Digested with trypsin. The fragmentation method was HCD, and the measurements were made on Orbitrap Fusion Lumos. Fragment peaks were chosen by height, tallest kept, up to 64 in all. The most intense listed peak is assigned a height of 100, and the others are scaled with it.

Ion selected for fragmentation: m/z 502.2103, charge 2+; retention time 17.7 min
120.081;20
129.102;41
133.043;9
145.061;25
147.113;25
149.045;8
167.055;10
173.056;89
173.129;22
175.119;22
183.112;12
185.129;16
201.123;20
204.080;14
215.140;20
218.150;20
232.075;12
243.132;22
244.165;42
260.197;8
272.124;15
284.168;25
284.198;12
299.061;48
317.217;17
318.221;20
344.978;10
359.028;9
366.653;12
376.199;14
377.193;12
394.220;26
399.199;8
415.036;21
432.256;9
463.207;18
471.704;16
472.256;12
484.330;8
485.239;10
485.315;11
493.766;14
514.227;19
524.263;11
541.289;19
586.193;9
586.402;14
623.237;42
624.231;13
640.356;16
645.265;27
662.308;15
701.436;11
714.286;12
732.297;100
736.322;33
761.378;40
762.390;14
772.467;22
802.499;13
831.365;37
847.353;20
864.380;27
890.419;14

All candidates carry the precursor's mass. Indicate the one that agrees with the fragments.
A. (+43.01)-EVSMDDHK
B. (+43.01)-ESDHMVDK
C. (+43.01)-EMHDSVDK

Answer: A, (+43.01)-EVSMDDHK.

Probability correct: 90%
Matched peaks:
732.297: y6
173.056: b1
129.102: y1-H2O
831.365: y7
645.265: y5
145.061: a1
147.113: y1
514.227: y4
272.124: b2
714.286: y6-H2O
366.653: y6++
399.199: y3